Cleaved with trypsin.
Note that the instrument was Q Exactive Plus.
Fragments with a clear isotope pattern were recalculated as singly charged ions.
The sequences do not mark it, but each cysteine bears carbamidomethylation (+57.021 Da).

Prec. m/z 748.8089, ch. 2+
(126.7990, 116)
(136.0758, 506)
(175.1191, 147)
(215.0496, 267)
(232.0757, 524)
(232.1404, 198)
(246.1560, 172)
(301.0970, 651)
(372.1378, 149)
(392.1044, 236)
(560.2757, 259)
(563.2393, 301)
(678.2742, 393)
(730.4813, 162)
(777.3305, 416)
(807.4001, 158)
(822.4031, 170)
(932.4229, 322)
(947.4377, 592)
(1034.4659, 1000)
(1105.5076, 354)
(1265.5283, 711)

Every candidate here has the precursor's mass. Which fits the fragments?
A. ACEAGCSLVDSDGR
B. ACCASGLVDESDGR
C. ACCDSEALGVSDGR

B
b and y ions matched: 4 for A, 11 for B and 6 for C.

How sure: 99%
Interpreted peaks: y1 = 175.1191, b2 = 232.0757, y2 = 232.1404, b3 = 392.1044, y5 = 563.2393, y6 = 678.2742, y7 = 777.3305, y9 = 947.4377, y10 = 1034.4659, y11 = 1105.5076, y12 = 1265.5283